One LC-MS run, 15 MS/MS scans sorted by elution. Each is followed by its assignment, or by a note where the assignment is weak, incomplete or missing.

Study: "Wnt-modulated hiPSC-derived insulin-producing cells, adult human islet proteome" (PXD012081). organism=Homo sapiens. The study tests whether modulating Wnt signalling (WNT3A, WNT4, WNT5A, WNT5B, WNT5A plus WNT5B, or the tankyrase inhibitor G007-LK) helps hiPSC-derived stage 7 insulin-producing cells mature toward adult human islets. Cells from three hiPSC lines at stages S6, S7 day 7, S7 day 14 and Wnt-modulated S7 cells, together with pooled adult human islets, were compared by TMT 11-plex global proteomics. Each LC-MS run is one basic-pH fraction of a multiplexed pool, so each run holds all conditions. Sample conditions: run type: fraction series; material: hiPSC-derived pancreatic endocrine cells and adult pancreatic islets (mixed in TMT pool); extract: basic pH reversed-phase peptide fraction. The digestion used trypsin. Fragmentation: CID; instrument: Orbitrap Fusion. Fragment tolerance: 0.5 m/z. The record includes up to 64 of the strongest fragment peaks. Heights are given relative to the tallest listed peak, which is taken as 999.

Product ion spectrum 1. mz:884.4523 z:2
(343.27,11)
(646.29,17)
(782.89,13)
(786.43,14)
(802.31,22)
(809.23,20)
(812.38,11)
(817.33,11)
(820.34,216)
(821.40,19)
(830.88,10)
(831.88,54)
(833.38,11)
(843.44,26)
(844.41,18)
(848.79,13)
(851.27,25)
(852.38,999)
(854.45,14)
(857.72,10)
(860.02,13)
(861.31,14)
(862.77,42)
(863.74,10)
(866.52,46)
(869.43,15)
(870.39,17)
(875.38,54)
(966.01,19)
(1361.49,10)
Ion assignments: 875.38 (prec-H2O++)
Putative peptide: (+229.16)-IM(+15.99)GGASANEM(+15.99)LLSGR
Match probability: 0.60
Neutral mass: 1766.890 Da

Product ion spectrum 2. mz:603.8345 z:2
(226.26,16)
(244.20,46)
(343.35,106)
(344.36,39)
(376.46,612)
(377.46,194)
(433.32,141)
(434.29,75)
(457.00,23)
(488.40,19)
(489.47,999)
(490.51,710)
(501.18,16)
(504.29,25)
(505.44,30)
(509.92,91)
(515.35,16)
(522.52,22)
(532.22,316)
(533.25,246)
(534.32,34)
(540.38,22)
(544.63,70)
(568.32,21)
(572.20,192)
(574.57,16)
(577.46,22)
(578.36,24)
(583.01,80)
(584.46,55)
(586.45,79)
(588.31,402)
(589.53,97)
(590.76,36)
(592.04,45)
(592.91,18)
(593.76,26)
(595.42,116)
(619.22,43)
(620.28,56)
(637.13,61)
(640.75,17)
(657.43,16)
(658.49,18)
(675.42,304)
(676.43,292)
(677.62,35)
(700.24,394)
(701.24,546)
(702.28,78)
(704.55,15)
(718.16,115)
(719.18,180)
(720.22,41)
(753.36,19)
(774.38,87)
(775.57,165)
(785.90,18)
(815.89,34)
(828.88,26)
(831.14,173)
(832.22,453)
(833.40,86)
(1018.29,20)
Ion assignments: 376.46 (y1), 489.47 (y2), 588.31 (y3), 675.42 (y4), 774.38 (y5), 433.32 (b3), 532.22 (b4), 619.22 (b5), 718.16 (b6), 831.14 (b7), 700.24 (b6-H2O), 701.24 (b6-NH3), 377.46 (y1 isotope), 702.28 (b6-NH3 isotope)
Putative peptide: (+42.01)-M(+15.99)NEVSVIK(+229.16)
Match probability: 0.99
Formula: C49[13C]4H92N11[15N]O17S; Bonds covered: 5 of 7; Taxon: Homo sapiens; Neutral mass: 1205.654 Da

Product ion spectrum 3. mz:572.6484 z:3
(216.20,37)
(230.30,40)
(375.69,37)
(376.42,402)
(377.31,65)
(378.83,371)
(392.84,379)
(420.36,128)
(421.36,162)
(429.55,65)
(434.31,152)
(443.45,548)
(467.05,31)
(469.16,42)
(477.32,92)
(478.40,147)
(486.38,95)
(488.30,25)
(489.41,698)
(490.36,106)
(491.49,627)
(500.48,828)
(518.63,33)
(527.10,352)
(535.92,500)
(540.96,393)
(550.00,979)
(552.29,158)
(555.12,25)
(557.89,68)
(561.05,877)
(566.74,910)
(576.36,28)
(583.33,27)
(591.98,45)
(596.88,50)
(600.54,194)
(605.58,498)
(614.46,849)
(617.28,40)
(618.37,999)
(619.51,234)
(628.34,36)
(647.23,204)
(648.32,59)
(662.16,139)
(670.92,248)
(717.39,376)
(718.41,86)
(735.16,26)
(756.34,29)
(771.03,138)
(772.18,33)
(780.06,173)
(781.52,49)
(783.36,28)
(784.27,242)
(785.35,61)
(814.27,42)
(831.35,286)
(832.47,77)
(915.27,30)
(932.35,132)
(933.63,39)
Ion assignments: 489.41 (y2), 618.37 (y3), 717.39 (y4), 831.35 (y5), 932.35 (y6), 576.36 (b2), 647.23 (b3), 784.27 (b4), 392.84 (b4++), 443.45 (b5++), 500.48 (b6++), 550.00 (b7++), 614.46 (b8++), 670.92 (b9++), 756.34 (a4), 434.31 (b5-H2O++ or y9+++), 566.74 (prec-H2O+++), 490.36 (y2 isotope), 619.51 (y3 isotope), 648.32 (b3 isotope), 718.41 (y4 isotope), 785.35 (b4 isotope), 832.47 (y5 isotope)
Putative peptide: (+229.16)-WC(+57.02)AHTNVELK(+229.16)
Match probability: 0.99
Formula: C71[13C]8H124N18[15N]2O20S; Bonds covered: 8 of 9; Taxon: Homo sapiens; Neutral mass: 1714.923 Da

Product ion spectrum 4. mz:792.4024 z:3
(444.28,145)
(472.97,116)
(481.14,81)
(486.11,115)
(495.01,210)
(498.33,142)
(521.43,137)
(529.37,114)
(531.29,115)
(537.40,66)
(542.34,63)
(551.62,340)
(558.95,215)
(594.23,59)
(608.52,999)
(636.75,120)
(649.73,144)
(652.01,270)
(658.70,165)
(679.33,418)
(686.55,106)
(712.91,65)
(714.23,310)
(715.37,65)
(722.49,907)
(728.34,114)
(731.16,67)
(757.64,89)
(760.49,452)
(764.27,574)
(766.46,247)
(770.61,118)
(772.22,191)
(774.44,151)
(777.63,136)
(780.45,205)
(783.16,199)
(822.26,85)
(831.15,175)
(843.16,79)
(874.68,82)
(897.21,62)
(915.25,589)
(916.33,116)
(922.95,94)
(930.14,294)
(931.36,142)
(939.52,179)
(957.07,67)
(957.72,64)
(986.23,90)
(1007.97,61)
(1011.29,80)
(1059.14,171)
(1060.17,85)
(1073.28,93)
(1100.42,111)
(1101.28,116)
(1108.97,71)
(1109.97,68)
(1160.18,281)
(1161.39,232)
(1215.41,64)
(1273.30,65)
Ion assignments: 915.25 (y9), 986.23 (y10), 1073.28 (y11), 537.40 (y11++), 1160.18 (y12), 658.70 (y14++), 772.22 (b6), 1215.41 (b11), 608.52 (b11++), 652.01 (b12++), 922.95 (b18++), 1101.28 (b22++), 897.21 (y9-H2O), 1007.97 (y22-H2O++), 916.33 (y9 isotope)
Putative peptide: (+229.16)-LASTAVESAGVSSAPEGTSPGDR
Match probability: 0.90
Also possible: (+229.16)-RPEFQTLLTESESEHGER with an M+1 precursor 0.05
More than one peptide fits the precursor and some of the fragments.
Formula: C95[13C]4H164N27[15N]O39; Bonds covered: 8 of 22; Taxon: Homo sapiens; Neutral mass: 2374.185 Da

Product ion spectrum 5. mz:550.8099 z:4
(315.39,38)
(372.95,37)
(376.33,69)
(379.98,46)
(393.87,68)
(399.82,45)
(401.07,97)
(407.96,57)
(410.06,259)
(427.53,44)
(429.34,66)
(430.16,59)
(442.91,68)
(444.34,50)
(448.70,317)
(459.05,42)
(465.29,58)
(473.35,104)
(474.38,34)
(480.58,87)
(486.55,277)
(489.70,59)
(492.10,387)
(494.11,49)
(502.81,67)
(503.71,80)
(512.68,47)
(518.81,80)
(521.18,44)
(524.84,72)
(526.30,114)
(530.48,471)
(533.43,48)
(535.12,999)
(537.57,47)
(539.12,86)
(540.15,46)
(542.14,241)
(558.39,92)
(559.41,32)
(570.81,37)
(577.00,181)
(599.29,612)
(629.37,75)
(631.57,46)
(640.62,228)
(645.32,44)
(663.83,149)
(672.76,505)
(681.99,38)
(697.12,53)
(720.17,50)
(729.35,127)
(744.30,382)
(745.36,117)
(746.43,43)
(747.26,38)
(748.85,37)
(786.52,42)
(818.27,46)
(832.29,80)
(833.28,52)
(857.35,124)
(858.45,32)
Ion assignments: 376.33 (y1), 473.35 (y2), 492.10 (y6++), 599.29 (y8++), 672.76 (y9++), 729.35 (y10++), 486.55 (y10+++), 444.34 (b2), 558.39 (b3), 629.37 (b4), 744.30 (b5), 857.35 (b6), 577.00 (b13+++), 530.48 (a3), 448.70 (y9+++ or y5++), 474.38 (y2 isotope), 559.41 (b3 isotope), 745.36 (b5 isotope), 858.45 (b6 isotope)
Putative peptide: (+229.16)-TLNADLM(+15.99)TLSHREPK(+229.16)
Match probability: 0.99
Formula: C89[13C]8H164N24[15N]2O29S; Bonds covered: 9 of 14; Taxon: Homo sapiens; Neutral mass: 2199.210 Da

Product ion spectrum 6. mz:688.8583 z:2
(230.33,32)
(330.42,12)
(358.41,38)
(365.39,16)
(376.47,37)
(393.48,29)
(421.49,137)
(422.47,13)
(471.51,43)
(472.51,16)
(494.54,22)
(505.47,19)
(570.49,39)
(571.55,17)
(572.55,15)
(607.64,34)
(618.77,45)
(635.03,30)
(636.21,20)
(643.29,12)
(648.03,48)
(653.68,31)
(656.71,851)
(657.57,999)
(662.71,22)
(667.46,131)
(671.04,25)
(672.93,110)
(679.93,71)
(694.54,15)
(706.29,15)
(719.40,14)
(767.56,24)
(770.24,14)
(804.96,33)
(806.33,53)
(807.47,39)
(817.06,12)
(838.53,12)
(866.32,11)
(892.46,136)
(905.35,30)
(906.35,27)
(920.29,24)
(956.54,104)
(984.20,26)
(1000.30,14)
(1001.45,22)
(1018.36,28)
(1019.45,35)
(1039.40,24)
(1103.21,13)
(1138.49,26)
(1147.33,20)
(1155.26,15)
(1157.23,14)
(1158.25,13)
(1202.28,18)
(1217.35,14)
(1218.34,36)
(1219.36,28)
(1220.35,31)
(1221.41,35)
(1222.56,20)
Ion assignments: 421.49 (y3), 393.48 (b1), 494.54 (b2), 607.64 (b3), 956.54 (b6), 422.47 (y3 isotope)
Putative peptide: (+229.16)-YTISM(+15.99)DFVR
Match probability: 0.90
Formula: C59[13C]4H98N13[15N]O18S; Bonds covered: 4 of 8; Taxon: Homo sapiens; Neutral mass: 1375.702 Da

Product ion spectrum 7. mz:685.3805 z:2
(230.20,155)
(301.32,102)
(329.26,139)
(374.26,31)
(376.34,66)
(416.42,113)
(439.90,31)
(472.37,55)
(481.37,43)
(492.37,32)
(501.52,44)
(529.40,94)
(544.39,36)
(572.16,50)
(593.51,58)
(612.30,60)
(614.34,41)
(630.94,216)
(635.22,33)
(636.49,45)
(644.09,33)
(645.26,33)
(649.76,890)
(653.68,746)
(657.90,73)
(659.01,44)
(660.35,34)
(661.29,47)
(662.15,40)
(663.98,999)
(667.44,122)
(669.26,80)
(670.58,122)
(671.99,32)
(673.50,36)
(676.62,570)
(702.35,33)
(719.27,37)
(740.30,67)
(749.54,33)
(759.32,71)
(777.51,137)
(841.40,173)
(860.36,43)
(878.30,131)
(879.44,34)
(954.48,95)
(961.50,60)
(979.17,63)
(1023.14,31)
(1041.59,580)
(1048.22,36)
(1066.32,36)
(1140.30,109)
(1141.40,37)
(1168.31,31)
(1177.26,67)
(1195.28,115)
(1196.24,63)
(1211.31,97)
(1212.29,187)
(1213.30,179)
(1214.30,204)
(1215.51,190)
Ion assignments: 492.37 (y4), 740.30 (y6), 841.40 (y7), 954.48 (y8), 1041.59 (y9), 329.26 (b1), 416.42 (b2), 529.40 (b3), 777.51 (b5), 374.26 (y3-NH3), 961.50 (b7-H2O), 301.32 (a1), 501.52 (a3), 749.54 (a5), 676.62 (prec-H2O++)
Putative peptide: (+229.16)-VSLTFTTSER
Match probability: 0.99
Formula: C57[13C]4H101N14[15N]O20; Bonds covered: 6 of 9; Taxon: Homo sapiens; Neutral mass: 1368.746 Da

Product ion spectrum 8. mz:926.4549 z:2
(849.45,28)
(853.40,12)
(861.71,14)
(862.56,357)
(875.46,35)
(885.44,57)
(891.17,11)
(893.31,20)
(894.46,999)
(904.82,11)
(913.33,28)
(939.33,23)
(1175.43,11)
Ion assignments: 913.33 (y5), 939.33 (b7)
Putative peptide: (+229.16)-M(+15.99)AGTAFDFENM(+15.99)K(+229.16)
Match probability: 0.60
Neutral mass: 1850.895 Da

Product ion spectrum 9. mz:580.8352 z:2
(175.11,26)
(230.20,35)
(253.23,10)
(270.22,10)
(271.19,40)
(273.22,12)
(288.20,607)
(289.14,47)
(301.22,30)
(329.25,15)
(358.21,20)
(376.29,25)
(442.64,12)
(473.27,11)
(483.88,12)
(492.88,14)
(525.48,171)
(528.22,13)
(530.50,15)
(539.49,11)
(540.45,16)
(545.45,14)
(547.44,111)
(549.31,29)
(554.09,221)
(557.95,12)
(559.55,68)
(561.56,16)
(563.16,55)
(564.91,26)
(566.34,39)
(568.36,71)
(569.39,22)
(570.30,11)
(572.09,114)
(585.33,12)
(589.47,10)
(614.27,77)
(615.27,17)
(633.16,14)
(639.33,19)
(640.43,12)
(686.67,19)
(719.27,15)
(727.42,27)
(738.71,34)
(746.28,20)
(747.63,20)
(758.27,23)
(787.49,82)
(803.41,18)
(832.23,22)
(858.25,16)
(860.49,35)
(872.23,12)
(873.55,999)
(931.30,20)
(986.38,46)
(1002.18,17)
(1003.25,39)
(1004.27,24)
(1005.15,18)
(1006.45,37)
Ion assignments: 175.11 (y1), 547.44 (y4), 832.23 (y7), 614.27 (b4), 727.42 (b5), 986.38 (b7), 301.22 (a1), 572.09 (prec-H2O++), 615.27 (b4 isotope)
Putative peptide: (+229.16)-VIGDLMQR
Match probability: 0.90
Formula: C47[13C]4H90N13[15N]O14S; Bonds covered: 4 of 7; Taxon: Homo sapiens; Neutral mass: 1159.656 Da

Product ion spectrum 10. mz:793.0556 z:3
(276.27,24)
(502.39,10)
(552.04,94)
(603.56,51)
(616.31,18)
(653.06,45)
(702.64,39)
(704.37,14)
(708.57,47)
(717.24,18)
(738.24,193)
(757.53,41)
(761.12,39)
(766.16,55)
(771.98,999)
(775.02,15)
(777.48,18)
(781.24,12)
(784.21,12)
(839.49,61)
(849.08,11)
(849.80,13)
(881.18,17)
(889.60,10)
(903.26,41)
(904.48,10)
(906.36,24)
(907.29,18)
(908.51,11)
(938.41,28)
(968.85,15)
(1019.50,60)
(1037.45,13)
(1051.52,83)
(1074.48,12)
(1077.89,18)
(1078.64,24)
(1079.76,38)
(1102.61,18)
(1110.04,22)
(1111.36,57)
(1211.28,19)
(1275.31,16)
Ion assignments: 276.27 (y2), 1102.61 (y7), 552.04 (y7++), 738.24 (y10++), 903.26 (b5), 938.41 (b11++), 1051.52 (b13++)
Putative peptide: (+229.16)-FM(+15.99)YTDWADK(+229.16)ENPETR
Match probability: 0.90
Formula: C100[13C]8H159N23[15N]2O33S; Bonds covered: 4 of 14; Neutral mass: 2376.145 Da

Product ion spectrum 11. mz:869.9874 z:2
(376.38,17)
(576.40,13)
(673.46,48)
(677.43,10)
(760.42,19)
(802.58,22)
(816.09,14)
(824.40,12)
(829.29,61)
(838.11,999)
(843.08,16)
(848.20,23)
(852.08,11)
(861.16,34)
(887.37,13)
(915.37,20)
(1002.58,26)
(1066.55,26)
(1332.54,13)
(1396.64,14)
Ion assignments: 576.40 (y3), 677.43 (y4), 1066.55 (y7), 673.46 (b4), 802.58 (b5), 861.16 (prec-H2O++)
Putative peptide: (+229.16)-INTDEIM(+15.99)TSLK(+229.16)
Match probability: 0.90
Formula: C69[13C]8H133N15[15N]2O25S; Bonds covered: 4 of 10; Taxon: Homo sapiens; Neutral mass: 1737.960 Da

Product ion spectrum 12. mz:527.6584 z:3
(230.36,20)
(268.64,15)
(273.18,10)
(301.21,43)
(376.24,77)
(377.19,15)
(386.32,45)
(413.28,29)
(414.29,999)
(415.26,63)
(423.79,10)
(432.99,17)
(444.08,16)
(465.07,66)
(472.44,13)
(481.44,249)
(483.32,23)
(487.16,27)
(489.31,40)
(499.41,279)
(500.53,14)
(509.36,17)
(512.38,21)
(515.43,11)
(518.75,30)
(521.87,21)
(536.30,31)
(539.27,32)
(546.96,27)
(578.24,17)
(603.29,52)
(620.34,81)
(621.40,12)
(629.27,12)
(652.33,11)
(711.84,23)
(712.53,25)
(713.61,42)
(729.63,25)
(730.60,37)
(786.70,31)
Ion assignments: 376.24 (y1), 489.31 (y2), 620.34 (y3), 386.32 (b1), 499.41 (b2), 481.44 (b6++), 546.96 (b7++), 377.19 (y1 isotope), 500.53 (b2 isotope), 621.40 (y3 isotope)
Putative peptide: (+229.16)-RLFLSDMIK(+229.16)
Match probability: 0.99
Formula: C67[13C]8H127N15[15N]2O17S; Bonds covered: 5 of 8; Taxon: Homo sapiens; Neutral mass: 1579.953 Da

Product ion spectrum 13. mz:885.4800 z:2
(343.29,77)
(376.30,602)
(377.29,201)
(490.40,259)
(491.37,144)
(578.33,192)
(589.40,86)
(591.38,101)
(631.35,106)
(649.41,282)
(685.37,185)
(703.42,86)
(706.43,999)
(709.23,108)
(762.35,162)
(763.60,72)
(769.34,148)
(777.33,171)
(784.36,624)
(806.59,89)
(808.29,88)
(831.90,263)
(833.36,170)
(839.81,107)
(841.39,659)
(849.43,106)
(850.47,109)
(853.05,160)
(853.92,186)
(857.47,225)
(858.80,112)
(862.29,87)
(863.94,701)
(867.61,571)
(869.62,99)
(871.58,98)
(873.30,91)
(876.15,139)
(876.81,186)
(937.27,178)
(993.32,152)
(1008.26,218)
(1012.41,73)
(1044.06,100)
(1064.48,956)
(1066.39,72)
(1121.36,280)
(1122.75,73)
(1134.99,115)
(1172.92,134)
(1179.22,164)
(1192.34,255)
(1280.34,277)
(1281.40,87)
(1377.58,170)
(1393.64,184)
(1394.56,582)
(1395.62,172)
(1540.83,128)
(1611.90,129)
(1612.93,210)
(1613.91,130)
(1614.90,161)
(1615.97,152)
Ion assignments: 376.30 (y1), 578.33 (y3), 649.41 (y4), 762.35 (y5), 833.36 (y6), 993.32 (y7), 1064.48 (y8), 1280.34 (y10), 1393.64 (y11), 490.40 (b2), 591.38 (b3), 706.43 (b4), 777.33 (b5), 937.27 (b6), 1008.26 (b7), 1121.36 (b8), 1394.56 (b11), 631.35 (y4-H2O), 1281.40 (y10 isotope), 1395.62 (b11 isotope)
Putative peptide: (+229.16)-FLTDAC(+57.02)ALASDK(+229.16)
Match probability: 0.99
Formula: C72[13C]8H130N16[15N]2O24S; Bonds covered: 10 of 11; Taxon: Homo sapiens; Neutral mass: 1768.945 Da

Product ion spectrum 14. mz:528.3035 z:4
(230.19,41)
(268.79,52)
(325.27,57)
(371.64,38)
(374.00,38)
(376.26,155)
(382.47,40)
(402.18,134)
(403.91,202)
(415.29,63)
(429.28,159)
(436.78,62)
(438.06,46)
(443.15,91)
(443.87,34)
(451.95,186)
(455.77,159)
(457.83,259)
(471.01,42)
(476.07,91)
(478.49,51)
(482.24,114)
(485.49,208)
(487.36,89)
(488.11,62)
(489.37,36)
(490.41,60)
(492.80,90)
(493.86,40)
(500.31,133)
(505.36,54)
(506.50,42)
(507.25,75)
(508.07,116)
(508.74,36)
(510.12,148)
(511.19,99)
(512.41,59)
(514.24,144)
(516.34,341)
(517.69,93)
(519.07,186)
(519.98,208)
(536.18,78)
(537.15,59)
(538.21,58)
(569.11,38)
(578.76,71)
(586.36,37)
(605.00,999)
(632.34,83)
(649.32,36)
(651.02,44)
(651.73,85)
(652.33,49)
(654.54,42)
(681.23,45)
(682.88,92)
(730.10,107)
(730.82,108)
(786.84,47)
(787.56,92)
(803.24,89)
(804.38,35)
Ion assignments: 376.26 (y1), 489.37 (y2), 586.36 (y3), 429.28 (y5++), 457.83 (y6++), 605.00 (y8++), 654.54 (y9++), 682.88 (y10++), 455.77 (y10+++), 485.49 (b3), 632.34 (b4), 451.95 (b7++), 516.34 (b8-H2O++)
Putative peptide: (+229.16)-ALAFNGVM(+15.99)FGDRPLK(+229.16)
Match probability: 0.99
Formula: C91[13C]8H158N22[15N]2O24S; Bonds covered: 10 of 14; Taxon: Homo sapiens; Neutral mass: 2109.185 Da

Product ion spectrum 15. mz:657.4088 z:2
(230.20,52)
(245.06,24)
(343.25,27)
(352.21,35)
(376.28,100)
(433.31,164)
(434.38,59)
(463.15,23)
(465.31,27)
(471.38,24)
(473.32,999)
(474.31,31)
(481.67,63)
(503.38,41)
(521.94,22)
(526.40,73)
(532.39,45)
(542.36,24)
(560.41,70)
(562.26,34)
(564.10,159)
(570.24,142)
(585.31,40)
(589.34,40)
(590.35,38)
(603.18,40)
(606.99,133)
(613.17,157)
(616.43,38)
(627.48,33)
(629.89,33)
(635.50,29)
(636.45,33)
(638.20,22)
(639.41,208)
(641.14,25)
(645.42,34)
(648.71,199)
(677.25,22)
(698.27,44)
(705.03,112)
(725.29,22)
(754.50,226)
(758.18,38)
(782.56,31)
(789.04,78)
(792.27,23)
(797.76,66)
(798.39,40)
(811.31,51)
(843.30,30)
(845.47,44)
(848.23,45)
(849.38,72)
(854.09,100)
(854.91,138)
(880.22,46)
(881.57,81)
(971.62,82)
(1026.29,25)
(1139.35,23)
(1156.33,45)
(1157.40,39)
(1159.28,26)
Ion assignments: 503.38 (y4), 616.43 (y5), 971.62 (y8), 343.25 (b1), 471.38 (b2), 585.31 (b3), 881.57 (b6-NH3), 648.71 (prec-H2O++)
Putative peptide: (+229.16)-LQNILSQLR
Match probability: 0.90
Formula: C55[13C]4H105N16[15N]O16; Bonds covered: 5 of 8; Taxon: Homo sapiens; Neutral mass: 1312.803 Da